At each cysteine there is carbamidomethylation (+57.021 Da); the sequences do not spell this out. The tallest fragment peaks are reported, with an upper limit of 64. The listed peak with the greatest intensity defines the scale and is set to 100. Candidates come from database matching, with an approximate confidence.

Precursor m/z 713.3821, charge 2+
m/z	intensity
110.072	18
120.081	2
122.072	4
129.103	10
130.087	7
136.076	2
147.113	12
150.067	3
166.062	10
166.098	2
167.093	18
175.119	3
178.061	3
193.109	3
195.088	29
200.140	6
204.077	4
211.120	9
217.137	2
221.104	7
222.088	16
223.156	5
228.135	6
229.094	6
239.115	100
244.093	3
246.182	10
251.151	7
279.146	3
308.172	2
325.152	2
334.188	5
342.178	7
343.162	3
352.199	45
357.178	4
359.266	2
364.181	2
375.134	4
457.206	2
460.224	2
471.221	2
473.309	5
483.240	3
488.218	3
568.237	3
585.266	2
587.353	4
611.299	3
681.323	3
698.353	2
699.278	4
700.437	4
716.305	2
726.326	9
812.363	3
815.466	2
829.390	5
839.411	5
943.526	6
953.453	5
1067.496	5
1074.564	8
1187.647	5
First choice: THLMGADLNNIVK
Estimated confidence: 99%
Mods: none
Chemical formula: C61H104N18O19S
Calculated monoisotopic mass: 1424.7446 Da
Precursor error: +3.5 ppm
Matched intensity: 71%
From protein: Mitogen-activated protein kinase 14 (MAPK14, Q16539)
Protein positions: 106-118
Observed mass: 1424.750 Da
Order taken from the database: T1-H2, G5-A6
Ion assignments: 239.115 [b2], 352.199 [b3], 110.072 [Imm-H], 147.113 [y1], 129.103 [y1-H2O], 246.182 [y2], 726.326 [b7], 211.120 [a2], 1074.564 [y10], 342.178 [int(LNN)], 130.087 [y1-NH3], 251.151 [int(HL)], 221.104 [b2-H2O], 943.526 [y9], 228.135 [int(LN)], 200.140 [int(LN-CO)], 229.094 [int(NN)], 953.453 [b9], 334.188 [b3-H2O], 1067.496 [b10], 473.309 [y4], 839.411 [b8], 223.156 [int(HL-CO)], 1187.647 [y11], 700.437 [y6], 375.134 [int(MGAD)], 587.353 [y5], 357.178 [int(GADL)], 611.299 [b6], 244.093 [int(GAD)], 483.240 [b4], 343.162 [int(DLN)], 457.206 [int(DLNN)], 359.266 [y3], 815.466 [y7]

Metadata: The sample material stems from Homo sapiens. The sample: clinical group: histologically normal; time: adult; material: monocytes; extract: basic reversed-phase peptide fractionation; method: basic reversed-phase fractionation, LTQ Orbitrap Velos; fraction: 20. The spectra were recorded with HCD fragmentation.